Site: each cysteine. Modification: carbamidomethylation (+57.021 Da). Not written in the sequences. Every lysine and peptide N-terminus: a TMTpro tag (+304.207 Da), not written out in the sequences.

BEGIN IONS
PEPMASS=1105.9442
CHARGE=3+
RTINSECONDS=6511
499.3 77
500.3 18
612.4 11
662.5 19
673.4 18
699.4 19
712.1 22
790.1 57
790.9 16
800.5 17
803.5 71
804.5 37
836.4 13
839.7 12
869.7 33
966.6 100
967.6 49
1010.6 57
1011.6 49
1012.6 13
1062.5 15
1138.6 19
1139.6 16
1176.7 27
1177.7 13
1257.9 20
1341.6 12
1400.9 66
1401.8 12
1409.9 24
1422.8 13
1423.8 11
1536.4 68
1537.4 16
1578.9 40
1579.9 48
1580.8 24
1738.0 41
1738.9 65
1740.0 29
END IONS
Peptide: ASNLIYPIFVTDVPDDIQPITSLPGVAR [0.90]
PTMs: only the fixed ones
Formula: C146[13C]7H244N34[15N]2O45
Monoisotopic mass: 3314.8087 Da
Cleavages seen: 12 of 27
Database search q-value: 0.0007
Source protein: Delta-aminolevulinic acid dehydratase (ALAD, P13716)
Location: 28-55
Taxon: Homo sapiens
Neutral mass: 3314.811 Da
Specificity: one end was not made by the enzyme
Residues the ladder does not order: A1-I5, P7-I8, F9-V10, T11-D12, P14-I17, P19-I20, P24-R28
Labelled peaks:
499.3: y5
500.3: y5 iso1
612.4: y6
673.4: b4-NH3
699.4: y7
712.1: b10++
790.1: y15++
800.5: y8
803.5: b5
804.5: b5 iso1
839.7: y16++
966.6: b6
967.6: b6 iso1
1010.6: y10
1138.6: y11
1139.6: y11 iso1
1176.7: b8
1177.7: b8 iso1
1422.8: b10
1423.8: b10 iso1
1578.9: y15
1579.9: y15 iso1
1738.0: b13

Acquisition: Sample organism: Homo sapiens. The sample: material: retina (macular punch inferior to fovea); mixed in multiplex: post-mortem interval 12 h and 18 h, 7 donors; fraction: high pH fraction 31% acetonitrile. Digestion was done with trypsin. The spectra come from Orbitrap Eclipse, and fragmentation was by CID. Fragment m/z values are accurate only to about 0.5.